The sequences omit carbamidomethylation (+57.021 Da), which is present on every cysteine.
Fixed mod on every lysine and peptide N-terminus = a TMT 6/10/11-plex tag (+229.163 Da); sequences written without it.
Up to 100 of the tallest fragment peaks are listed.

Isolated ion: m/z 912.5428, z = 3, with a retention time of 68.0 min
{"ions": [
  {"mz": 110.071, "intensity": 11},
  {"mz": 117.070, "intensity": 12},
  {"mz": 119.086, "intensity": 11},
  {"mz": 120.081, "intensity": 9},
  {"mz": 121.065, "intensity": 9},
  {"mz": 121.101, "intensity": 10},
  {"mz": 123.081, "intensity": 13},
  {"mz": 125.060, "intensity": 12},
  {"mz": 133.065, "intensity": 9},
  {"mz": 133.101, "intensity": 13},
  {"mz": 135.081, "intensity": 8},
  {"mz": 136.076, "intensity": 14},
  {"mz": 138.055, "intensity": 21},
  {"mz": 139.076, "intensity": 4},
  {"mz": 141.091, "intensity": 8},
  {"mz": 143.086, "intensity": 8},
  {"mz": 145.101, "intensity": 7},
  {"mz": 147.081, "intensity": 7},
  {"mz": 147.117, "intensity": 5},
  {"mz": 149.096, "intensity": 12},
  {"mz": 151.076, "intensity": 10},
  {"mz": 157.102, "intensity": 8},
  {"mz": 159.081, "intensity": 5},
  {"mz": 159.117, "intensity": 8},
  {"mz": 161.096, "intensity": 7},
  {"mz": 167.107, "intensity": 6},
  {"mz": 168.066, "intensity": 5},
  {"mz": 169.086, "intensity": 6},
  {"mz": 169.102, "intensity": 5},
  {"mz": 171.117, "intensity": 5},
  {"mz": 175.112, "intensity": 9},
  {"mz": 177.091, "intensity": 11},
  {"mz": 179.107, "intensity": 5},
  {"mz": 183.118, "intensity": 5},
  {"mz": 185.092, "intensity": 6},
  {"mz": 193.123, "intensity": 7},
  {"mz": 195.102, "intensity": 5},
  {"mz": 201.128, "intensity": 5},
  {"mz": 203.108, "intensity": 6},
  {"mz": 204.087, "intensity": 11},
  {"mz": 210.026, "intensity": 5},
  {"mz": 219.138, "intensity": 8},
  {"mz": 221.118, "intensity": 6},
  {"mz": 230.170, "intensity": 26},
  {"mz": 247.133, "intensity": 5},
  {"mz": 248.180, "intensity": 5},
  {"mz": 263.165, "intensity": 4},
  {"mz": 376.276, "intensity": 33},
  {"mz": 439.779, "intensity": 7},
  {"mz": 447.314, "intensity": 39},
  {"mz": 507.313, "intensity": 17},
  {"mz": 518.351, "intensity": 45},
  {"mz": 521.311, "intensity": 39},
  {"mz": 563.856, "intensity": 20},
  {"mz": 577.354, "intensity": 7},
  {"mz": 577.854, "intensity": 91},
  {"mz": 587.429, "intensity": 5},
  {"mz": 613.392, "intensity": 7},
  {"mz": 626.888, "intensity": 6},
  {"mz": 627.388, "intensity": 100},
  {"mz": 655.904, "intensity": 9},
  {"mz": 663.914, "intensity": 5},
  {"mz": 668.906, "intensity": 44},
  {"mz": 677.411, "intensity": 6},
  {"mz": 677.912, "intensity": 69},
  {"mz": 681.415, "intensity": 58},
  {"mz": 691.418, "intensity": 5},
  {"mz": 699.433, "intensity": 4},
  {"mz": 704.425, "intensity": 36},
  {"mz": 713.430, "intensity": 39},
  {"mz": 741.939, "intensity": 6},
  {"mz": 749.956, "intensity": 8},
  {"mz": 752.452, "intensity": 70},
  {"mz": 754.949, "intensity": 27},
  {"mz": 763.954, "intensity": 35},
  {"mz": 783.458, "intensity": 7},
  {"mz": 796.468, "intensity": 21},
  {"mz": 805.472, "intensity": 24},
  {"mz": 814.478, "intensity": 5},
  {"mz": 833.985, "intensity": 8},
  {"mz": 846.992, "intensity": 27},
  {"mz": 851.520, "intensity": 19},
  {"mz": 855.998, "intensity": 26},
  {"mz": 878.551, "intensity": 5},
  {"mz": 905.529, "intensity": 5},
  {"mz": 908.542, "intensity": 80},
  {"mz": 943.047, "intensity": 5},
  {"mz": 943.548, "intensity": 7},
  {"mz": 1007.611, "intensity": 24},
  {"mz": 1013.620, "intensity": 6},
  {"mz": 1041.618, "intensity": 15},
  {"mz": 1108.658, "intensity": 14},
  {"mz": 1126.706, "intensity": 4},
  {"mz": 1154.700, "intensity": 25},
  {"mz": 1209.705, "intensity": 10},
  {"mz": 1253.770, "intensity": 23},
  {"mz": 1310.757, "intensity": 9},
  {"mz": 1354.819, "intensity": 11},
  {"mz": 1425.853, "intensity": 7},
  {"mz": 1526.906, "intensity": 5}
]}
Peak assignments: y1 at 376.276; y2 at 447.314; y3 at 518.351; y4 at 681.415; y5 at 752.452; y6 at 851.520; y7 at 908.542; y8 at 1007.611; y9 at 1108.658; y10 at 1209.705; y11 at 1310.757; b1 at 587.429; b4 at 878.551; b4²⁺ at 439.779; b5 at 1041.618; b5²⁺ at 521.311; b6 at 1154.700; b6²⁺ at 577.854; b7 at 1253.770; b7²⁺ at 627.388; b8 at 1354.819; b8²⁺ at 677.912; b9 at 1425.853; b9²⁺ at 713.430; b10 at 1526.906; b10²⁺ at 763.954; b11²⁺ at 814.478; b14²⁺ at 943.047; b8-H2O²⁺ at 668.906; b9-H2O²⁺ at 704.425; b10-H2O²⁺ at 754.949; b11-H2O²⁺ at 805.472; b12-H2O²⁺ at 855.998; b13-H2O²⁺ at 905.529; a5 at 1013.620; a6 at 1126.706; immonium F at 120.081; immonium Y at 136.076; whole tag at 230.170; b14²⁺+i at 943.548
Proposed sequence: KGFSYLVTATTTVGVAYAAK
Estimated confidence: very strong
Alternatives: -
Elemental formula: C119[13C]12H210N25[15N]3O34 | Calculated monoisotopic mass: 2734.5878 Da | Mass error: +6.9 ppm | Backbone bonds with an ion: 17 of 19 | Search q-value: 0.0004 | Species: Mus musculus | Neutral mass: 2734.607 Da | Order taken from the database: G2-S4

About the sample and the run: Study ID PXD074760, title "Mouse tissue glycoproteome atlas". Source species: Mus musculus. This study builds a tissue-resolved N-glycoproteome and proteome atlas of adult male and female C57BL/6N mice across 19 tissues to find sex-linked glycosylation differences. For each tissue, digests from five male and five female mice plus a pooled reference were TMT11plex-labelled, then analysed as HILIC-enriched glycopeptide and unenriched peptide fractions. Experimental condition: strain: C57BL/6N; material: small intestine; extract: glycopeptide enriched (ZIC-HILIC); sex: 5 male and 5 female mice plus pooled reference in one TMT set. enzyme=trypsin. Instrument = Orbitrap Exploris 240; fragmentation = HCD.